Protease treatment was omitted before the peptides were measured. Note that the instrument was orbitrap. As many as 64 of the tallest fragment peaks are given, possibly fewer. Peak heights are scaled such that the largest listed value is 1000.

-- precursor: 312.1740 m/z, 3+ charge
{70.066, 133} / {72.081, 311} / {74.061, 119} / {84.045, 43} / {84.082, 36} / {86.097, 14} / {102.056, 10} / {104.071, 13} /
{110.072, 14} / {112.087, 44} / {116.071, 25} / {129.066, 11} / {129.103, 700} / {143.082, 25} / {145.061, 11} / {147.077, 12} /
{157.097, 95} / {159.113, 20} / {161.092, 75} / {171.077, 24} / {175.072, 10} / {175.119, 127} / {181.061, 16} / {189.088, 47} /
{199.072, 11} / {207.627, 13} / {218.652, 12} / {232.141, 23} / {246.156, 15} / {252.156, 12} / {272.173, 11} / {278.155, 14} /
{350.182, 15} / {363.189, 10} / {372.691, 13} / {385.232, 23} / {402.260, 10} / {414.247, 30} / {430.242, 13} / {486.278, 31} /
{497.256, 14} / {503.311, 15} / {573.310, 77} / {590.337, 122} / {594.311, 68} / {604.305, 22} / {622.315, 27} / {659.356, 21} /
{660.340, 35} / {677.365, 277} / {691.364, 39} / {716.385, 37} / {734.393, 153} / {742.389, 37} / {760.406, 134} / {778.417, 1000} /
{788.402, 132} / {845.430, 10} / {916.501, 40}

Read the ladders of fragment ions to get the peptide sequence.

Precursor at m/z 312.1740 and 3+, hence neutral mass 933.500 Da.

The y ladder begins at 19.018 (water plus a proton) and is read from the C-terminus:
y1 175.119: +156.101 = R
y3 402.260: +227.141 = a gap consistent with A + R, or L/I + N, or Q + V
y4 503.311: +101.051 = T
y5 590.337: +87.026 = S
y6 677.365: +87.028 = S
y7 778.417: +101.052 = T
Last y ion to whole peptide (MH+): 156.09 = a gap consistent with R, or G + V

Reading from the N-terminal end, the b series starts at a proton (1.007):
b? 157.097: +156.090 = a gap consistent with R, or G + V
b? 604.305: +447.208 = an unresolved gap
b? 760.406: +156.101 = R
Remaining mass between the last b ion and MH+ - H2O: 156.09 = R

Given the precursor mass, the b ion at 604.305 and the y ion at 402.260 break bonds that are 71.05 apart: A

What the steps support is [156.090 Da]TSSTARR; they leave the rest open.

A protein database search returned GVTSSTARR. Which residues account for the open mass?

GV accounts for the 156.090 gap (calc. 156.090).
Its calculated mass is 933.499 Da, and the precursor gives 933.500.

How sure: confident
Peak labels: immonium V = 72.08; immonium T = 74.06; immonium R-NH3 = 112.09; a(2) = 129.10; int. SS-CO = 147.08; b(2) = 157.10; int. TS-CO = 161.09; int. TS-H2O = 171.08; int. SS = 175.07; y(1) = 175.12; int. TS = 189.09; y(4)^2 = 252.16; y(3)-NH3 = 385.23; y(3) = 402.26; y(8)-H2O^2 = 430.24; y(4)-NH3 = 486.28; y(4) = 503.31; y(5)-NH3 = 573.31; y(5) = 590.34; b(7) = 604.31; y(6)-H2O = 659.36; y(6)-NH3 = 660.34; y(6) = 677.37; b(8)-H2O = 742.39; b(8) = 760.41; y(7) = 778.42